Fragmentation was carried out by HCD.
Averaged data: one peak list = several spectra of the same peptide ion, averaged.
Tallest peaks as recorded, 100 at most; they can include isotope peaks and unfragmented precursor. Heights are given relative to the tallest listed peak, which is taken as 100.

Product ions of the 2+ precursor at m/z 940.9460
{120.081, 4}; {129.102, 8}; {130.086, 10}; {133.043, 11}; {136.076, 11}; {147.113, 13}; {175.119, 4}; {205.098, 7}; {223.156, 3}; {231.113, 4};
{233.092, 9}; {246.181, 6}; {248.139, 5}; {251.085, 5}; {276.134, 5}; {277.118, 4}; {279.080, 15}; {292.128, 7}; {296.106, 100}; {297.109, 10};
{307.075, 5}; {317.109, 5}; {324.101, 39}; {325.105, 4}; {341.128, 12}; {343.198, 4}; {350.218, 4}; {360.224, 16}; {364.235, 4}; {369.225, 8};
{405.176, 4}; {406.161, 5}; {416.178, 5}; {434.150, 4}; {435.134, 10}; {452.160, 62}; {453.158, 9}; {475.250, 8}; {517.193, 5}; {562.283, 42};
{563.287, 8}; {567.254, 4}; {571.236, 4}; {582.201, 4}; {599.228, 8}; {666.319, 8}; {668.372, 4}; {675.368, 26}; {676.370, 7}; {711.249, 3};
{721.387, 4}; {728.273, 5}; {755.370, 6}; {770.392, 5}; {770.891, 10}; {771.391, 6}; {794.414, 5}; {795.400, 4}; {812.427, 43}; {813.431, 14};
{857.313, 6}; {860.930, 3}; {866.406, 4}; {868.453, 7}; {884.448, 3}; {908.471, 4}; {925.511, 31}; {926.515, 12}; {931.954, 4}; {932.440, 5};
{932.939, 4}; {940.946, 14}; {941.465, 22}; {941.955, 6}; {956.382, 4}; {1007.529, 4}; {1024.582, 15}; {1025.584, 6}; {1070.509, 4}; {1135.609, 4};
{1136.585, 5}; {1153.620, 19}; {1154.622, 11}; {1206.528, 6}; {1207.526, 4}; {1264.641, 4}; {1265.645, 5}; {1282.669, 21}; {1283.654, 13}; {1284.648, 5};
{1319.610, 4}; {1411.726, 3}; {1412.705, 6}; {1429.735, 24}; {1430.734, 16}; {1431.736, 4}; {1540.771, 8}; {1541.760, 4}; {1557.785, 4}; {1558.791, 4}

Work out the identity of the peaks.
147.113 y(1) +K, 246.181 y(2) +V, 360.224 y(3) +N, 475.250 y(4) +D, 562.283 y(5) +S, 675.368 y(6) +I, 812.427 y(7) +H, 925.511 y(8) +L, 1024.582 y(9) +V, 1153.620 y(10) +E, 1282.669 y(11) +E, 1429.735 y(12) +F, 1557.785 y(13) +Q, 860.930 y(14)^2 +Y, 324.101 b(2) +C[Carbamidomethyl]Y, 452.160 b(3) +Q, 599.228 b(4) +F, 728.273 b(5) +E, 857.313 b(6) +E, 956.382 b(7) +V, 1206.528 b(9) +LH, 1319.610 b(10) +I, 129.102 y(1)-H2O, 130.086 y(1)-NH3, 343.198 y(3)-NH3, 794.414 y(7)-H2O, 795.400 y(7)-NH3, 1135.609 y(10)-H2O, 1136.585 y(10)-NH3, 1265.645 y(11)-NH3, 1411.726 y(12)-H2O, 1412.705 y(12)-NH3, 1540.771 y(13)-NH3, 770.392 y(13)-H2O^2, 770.891 y(13)-NH3^2, 434.150 b(3)-H2O, 435.134 b(3)-NH3, 582.201 b(4)-NH3, 711.249 b(5)-NH3, 133.043 a(1), 296.106 a(2), 571.236 a(4), 932.440 parent-NH3^2, 940.946 parent^2, 248.139 int. QF-CO, 276.134 int. QF, 277.118 int. FE, 292.128 int. YQ, 317.109 int. SDN, 350.218 int. VLH, 364.235 int. LHI, 405.176 int. QFE, 406.161 int. FEE, 416.178 int. SDNV, 120.081 F immonium, 136.076 Y immonium, 297.109 a(2) iso1, 325.105 b(2) iso1, 453.158 b(3) iso1, 563.287 y(5) iso1, 676.370 y(6) iso1, 771.391 y(13)-NH3^2 iso1, 813.431 y(7) iso1, 926.515 y(8) iso1, 932.939 parent-NH3^2 iso1, 1025.584 y(9) iso1, 1154.622 y(10) iso1, 1207.526 b(9) iso1, 1283.654 y(11) iso1, 1284.648 y(11) iso2, 1430.734 y(12) iso1, 1431.736 y(12) iso2, 1541.760 y(13)-NH3 iso1, 1558.791 y(13) iso1

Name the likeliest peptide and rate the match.
C[Carbamidomethyl]YQFEEVLHISDNVK
Est. probability: 99%

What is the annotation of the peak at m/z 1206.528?
m/z 1206.528: b(9), the first 9 residues (CYQFEEVLH), charge 1+.

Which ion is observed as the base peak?
m/z 296.106 is due to a(2), that is, the first 2 residues (CY), charge 1+, minus CO.